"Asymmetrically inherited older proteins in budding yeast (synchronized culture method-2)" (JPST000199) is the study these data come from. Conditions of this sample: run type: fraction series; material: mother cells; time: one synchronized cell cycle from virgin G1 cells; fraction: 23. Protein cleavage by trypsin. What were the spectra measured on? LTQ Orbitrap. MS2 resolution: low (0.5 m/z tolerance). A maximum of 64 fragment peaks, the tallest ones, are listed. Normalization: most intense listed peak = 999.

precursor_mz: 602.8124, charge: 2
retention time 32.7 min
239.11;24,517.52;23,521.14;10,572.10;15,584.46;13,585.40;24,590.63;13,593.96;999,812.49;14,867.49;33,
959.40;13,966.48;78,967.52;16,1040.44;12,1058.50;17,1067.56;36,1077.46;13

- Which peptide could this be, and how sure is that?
  HTVSC[+57.0215]NIFVK (prob. 99%)

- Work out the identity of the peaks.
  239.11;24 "b2",517.52;23 "?",521.14;10 "?",572.10;15 "?",584.46;13 "?",585.40;24 "b5",590.63;13 "?",593.96;999 "parent-H2O^2+",812.49;14 "?",867.49;33 "y7",
959.40;13 "b8",966.48;78 "y8",967.52;16 "y8 isotope",1040.44;12 "?",1058.50;17 "b9",1067.56;36 "y9",1077.46;13 "?"

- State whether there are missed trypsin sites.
  No, none.

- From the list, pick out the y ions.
  y7, y8 and y9.

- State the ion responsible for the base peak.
  m/z 593.96 is parent-H2O^2+: the whole peptide after loss of water.